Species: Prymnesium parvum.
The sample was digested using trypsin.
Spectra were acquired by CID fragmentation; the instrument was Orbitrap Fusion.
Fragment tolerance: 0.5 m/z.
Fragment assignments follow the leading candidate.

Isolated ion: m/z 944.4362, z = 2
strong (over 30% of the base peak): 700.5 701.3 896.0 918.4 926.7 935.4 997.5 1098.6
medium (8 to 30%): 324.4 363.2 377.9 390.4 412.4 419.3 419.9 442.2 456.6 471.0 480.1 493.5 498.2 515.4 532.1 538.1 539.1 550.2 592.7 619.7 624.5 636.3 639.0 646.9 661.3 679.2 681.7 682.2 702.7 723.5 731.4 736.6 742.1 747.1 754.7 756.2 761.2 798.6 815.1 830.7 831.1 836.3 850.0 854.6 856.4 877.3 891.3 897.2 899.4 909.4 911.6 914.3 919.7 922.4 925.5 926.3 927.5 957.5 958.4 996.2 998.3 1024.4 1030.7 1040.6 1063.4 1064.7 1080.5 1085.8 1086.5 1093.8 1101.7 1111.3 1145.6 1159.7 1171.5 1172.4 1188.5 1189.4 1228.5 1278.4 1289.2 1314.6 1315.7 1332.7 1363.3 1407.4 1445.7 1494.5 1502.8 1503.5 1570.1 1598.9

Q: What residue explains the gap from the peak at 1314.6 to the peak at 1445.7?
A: Gap 131.1: methionine (M), residue mass 131.0.

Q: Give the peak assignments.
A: 419.3 y3, 700.5 y6, 997.5 y9, 1098.6 y10, 1314.6 y12, 1445.7 y13, 723.5 y13^2, 1502.8 y14, 661.3 b7, 891.3 b9, 1188.5 b12, 1171.5 b12-NH3, 935.4 parent-H2O^2, 998.3 y9 13C, 1172.4 b12-NH3 13C, 1189.4 b12 13C, 1315.7 y12 13C

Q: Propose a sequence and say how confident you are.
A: TNGLGMSETPAEPAIEDR
Chance of being right: 99%
Alternatives: -

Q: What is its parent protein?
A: Serine/threonine-protein phosphatase 1 regulatory subunit 10 (AB1Y20_008818, A0AB34IUY0), residues 480 to 497.

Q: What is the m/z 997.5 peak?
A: The ion observed at m/z 997.5 is y9. It represents the last 9 residues (PAEPAIEDR), charge 1+.